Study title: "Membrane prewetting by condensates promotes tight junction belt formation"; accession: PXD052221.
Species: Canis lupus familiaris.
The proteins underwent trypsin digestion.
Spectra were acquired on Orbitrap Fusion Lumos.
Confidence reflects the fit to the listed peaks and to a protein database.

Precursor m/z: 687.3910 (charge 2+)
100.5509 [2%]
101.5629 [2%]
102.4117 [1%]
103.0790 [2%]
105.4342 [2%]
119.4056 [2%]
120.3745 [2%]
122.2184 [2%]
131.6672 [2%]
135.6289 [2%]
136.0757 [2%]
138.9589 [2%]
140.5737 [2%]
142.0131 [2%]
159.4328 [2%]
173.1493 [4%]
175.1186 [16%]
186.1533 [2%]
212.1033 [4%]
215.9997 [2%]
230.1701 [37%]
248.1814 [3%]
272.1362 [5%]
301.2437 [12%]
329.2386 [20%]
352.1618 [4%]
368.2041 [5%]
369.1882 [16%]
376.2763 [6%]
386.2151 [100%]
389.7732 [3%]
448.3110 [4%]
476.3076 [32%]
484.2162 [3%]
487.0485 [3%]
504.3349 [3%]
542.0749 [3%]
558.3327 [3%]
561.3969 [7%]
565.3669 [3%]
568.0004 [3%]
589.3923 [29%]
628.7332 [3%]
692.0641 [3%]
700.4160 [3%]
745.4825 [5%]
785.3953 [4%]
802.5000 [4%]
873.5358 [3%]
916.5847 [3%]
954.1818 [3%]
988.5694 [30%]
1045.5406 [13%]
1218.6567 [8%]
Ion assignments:
m/z 175.1186: y1
m/z 386.2151: y3
m/z 785.3953: y8
m/z 1045.5406: y10
m/z 329.2386: b1
m/z 476.3076: b2
m/z 589.3923: b3
m/z 745.4825: b5
m/z 802.5000: b6
m/z 873.5358: b7
m/z 988.5694: b8
m/z 272.1362: y2-NH3
m/z 368.2041: y3-H2O
m/z 369.1882: y3-NH3
m/z 484.2162: y4-NH3
m/z 301.2437: a1
m/z 448.3110: a2
m/z 561.3969: a3
m/z 212.1033: int PN
m/z 230.1701: cleaved tag
Peptide call: (+229.16)-VFIVGGADPNR
P(correct): 0.99
Elemental formula: C59[13C]4H101N16[15N]O17
Calculated mass: 1372.7666 Da
Mass error: +0.6 ppm
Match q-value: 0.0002
Observed mass: 1372.767 Da